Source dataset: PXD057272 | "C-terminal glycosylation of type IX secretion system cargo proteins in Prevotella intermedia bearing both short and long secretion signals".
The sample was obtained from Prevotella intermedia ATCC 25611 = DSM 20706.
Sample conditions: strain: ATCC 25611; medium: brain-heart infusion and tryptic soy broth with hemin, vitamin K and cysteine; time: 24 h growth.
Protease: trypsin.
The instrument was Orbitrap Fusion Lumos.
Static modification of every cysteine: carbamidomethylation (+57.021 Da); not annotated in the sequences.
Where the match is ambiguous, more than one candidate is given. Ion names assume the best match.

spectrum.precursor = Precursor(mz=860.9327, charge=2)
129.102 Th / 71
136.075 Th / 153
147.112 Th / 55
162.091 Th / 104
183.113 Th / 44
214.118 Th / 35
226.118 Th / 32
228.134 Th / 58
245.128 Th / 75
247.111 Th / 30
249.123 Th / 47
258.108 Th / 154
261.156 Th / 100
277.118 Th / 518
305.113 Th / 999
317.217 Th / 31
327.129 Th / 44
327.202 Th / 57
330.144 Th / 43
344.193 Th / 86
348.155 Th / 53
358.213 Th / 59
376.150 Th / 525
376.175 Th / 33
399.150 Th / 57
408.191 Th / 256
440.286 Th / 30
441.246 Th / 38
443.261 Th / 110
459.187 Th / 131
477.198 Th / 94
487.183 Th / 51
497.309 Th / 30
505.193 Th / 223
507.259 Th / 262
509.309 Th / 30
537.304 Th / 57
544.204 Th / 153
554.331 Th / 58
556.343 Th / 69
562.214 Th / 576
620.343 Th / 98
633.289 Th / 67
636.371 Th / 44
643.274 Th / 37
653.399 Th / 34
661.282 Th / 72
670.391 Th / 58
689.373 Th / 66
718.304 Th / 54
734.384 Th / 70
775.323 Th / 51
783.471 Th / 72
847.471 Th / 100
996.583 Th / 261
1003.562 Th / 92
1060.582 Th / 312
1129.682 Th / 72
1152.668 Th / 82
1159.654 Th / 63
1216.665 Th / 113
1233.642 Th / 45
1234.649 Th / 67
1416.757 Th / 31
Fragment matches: 147.112 [y1+], 261.156 [y2+], 408.191 [y3+], 507.259 [y4+], 620.343 [y5+], 734.384 [y6+], 847.471 [y7+], 1003.562 [y9+], 1060.582 [y10+], 1159.654 [y11+], 1216.665 [y12+], 1416.757 [y14+], 305.113 [b2+], 376.150 [b3+], 505.193 [b4+], 562.214 [b5+], 661.282 [b6+], 718.304 [b7+], 775.323 [b8+], 129.102 [y1-H2O+], 344.193 [y3-CH4SO+], 443.261 [y4-CH4SO+], 556.343 [y5-CH4SO+], 670.391 [y6-CH4SO+], 783.471 [y7-CH4SO+], 996.583 [y10-CH4SO+], 1152.668 [y12-CH4SO+], 487.183 [b4-H2O+], 544.204 [b5-H2O+], 643.274 [b6-H2O+], 162.091 [a1+], 277.118 [a2+], 348.155 [a3+], 477.198 [a4+], 633.289 [a6+], 214.118 [int. GVG], 228.134 [int. LN], 247.111 [int. VM[+15.9949]], 258.108 [int. AEG], 327.202 [int. VLN], 440.286 [int. VLNI], 136.075 [immonium Y]
Top candidate: [+26.0157]-YDAEGVGGVLNIVM[+15.9949]NK - fairly high, 90%
Modifications: an acetaldehyde adduct on the N-terminus and oxidation on M14
Calculated monoisotopic mass: 1719.8502 Da
Mass error: +0.4 ppm
Intensity explained: 85%
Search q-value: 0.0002